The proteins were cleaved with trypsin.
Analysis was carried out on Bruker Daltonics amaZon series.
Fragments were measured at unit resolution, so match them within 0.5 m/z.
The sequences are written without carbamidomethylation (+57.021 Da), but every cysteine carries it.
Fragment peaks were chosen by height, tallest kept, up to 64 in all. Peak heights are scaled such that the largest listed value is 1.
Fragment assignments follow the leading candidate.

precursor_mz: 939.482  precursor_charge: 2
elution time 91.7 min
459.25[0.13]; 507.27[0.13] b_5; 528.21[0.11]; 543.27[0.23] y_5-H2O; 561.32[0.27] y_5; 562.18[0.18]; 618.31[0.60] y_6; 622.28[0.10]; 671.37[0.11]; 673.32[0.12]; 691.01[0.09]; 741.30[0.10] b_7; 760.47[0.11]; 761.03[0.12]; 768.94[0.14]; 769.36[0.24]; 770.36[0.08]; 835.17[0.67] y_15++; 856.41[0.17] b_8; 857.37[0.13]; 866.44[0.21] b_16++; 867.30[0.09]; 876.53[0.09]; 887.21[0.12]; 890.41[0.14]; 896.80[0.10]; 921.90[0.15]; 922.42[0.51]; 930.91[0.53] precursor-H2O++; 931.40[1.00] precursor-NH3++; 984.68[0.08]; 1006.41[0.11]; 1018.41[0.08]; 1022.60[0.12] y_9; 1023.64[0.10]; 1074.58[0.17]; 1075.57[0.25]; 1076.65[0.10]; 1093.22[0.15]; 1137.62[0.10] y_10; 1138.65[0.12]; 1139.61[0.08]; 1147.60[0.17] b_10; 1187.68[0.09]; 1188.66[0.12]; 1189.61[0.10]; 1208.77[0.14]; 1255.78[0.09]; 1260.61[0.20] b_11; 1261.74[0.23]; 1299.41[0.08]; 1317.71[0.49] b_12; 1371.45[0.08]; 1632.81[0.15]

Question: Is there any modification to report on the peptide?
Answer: Nope.

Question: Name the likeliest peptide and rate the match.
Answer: AHQLGYADQYLGPPGYK
Posterior probability: 0.99
Other candidates: none found